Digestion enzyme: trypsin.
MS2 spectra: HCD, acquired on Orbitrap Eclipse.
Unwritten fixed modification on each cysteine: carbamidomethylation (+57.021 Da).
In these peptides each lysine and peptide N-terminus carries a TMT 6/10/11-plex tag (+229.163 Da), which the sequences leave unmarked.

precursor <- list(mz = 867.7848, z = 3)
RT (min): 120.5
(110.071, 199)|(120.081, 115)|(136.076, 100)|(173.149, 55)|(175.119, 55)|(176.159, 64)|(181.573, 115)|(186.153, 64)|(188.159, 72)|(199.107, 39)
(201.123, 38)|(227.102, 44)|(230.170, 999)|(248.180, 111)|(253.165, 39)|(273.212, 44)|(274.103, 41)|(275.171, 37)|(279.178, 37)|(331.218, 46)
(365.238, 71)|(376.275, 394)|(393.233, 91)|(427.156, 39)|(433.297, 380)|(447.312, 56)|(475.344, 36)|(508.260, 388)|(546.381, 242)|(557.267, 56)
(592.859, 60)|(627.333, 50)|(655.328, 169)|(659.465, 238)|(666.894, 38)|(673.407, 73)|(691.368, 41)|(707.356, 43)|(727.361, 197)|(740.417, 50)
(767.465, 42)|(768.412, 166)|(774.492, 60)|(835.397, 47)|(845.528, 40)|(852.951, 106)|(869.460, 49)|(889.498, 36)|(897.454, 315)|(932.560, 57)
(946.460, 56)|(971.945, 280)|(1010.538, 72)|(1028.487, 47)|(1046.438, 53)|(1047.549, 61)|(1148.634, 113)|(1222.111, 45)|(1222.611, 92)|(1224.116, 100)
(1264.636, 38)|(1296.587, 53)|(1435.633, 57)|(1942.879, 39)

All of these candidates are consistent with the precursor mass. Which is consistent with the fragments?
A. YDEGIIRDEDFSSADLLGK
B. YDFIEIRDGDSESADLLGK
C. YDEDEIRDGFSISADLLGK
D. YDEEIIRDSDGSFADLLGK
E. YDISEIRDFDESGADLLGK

B = YDFIEIRDGDSESADLLGK.

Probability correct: 0.99
Peaks accounted for: 120.081 is immonium F, 136.076 is immonium Y, 230.170 is tag ion, 274.103 is internal SAD, 365.238 is a1, 376.275 is y1, 393.233 is b1, 433.297 is y2, 508.260 is b2, 546.381 is y3, 627.333 is a3, 655.328 is b3, 659.465 is y4, 727.361 is b10++, 740.417 is a4, 768.412 is b4, 774.492 is y5, 835.397 is b12++, 845.528 is y6, 852.951 is y14++, 869.460 is a5, 897.454 is b5, 932.560 is y7, 971.945 is b15++, 1010.538 is b6, 1028.487 is b16++, 1047.549 is y17++, 1148.634 is y9, 1264.636 is b8-NH3, 1942.879 is b15